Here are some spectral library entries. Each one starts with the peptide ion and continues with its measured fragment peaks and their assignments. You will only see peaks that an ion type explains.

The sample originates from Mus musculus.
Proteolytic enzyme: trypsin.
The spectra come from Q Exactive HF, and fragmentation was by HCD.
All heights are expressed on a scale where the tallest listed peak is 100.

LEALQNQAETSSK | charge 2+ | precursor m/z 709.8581
129.102/45 "y1-H2O+"
130.086/11 "y1-NH3+"
147.113/15 "y1+"
157.134/17 "int. AL-CO"
185.128/11 "int. AL"
201.087/9 "int. EA"
215.139/63 "a2+"
234.144/13 "y2+"
242.150/13 "int. LQ"
243.134/100 "b2+"
314.171/76 "b3+"
321.175/12 "y3+"
422.224/24 "y4+"
551.265/12 "y5+"
622.304/22 "y6+"
733.342/8 "y7-NH3+"
750.364/8 "y7+"
864.404/47 "y8+"
974.447/8 "y9-H2O+"
975.438/25 "y9-NH3+"
992.463/21 "y9+"
1105.550/15 "y10+"
1176.579/13 "y11+"
Reliability: secure